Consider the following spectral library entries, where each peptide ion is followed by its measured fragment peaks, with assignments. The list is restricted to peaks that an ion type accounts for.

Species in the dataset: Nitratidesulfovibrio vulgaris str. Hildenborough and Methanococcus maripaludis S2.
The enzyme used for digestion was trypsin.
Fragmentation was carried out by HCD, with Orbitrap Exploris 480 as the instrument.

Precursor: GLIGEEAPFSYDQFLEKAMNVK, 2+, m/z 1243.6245
129.103 : 158 = y1-H2O
143.118 : 134 = a2
147.113 : 114 = y1
171.114 : 163 = b2
187.072 : 211 = GE internal
246.182 : 93 = y2
284.197 : 161 = b3
300.156 : 223 = IGE internal
316.115 : 302 = GEE internal
329.182 : 88 = EKA internal
330.131 : 91 = EEA internal
341.219 : 127 = b4
343.197 : 102 = y3-NH3
360.225 : 336 = y3
387.152 : 259 = GEEA internal
429.199 : 222 = IGEE internal
442.267 : 187 = a5
452.249 : 106 = b5-H2O
470.261 : 228 = b5
491.266 : 304 = y4
562.304 : 487 = y5
571.312 : 164 = a6
581.294 : 144 = b6-H2O
599.304 : 273 = b6
610.250 : 213 = PFSYD internal
642.346 : 426 = a7
652.331 : 239 = b7-H2O
670.342 : 554 = b7
690.399 : 453 = y6
738.314 : 79 = PFSYDQ internal
819.442 : 362 = y7
900.451 : 102 = y15-NH3^2
908.956 : 872 = y15^2
914.465 : 100 = b9
932.527 : 278 = y8
944.471 : 458 = y16^2
1001.502 : 71 = b10
1008.988 : 103 = y17^2
1009.495 : 168 = y17^2 isotope
1073.510 : 92 = y18^2
1079.604 : 252 = y9
1102.041 : 313 = y19^2
1158.580 : 164 = y20^2
1190.627 : 127 = y10-NH3
1207.658 : 425 = y10
1234.632 : 141 = precursor-H2O^2
1235.120 : 264 = precursor-NH3^2
1279.587 : 88 = b12
1322.683 : 354 = y11
1485.749 : 251 = y12
1572.766 : 348 = y13
1799.880 : 118 = y15-NH3
1816.904 : 999 = y15
1887.958 : 170 = y16
ID confidence: 0.99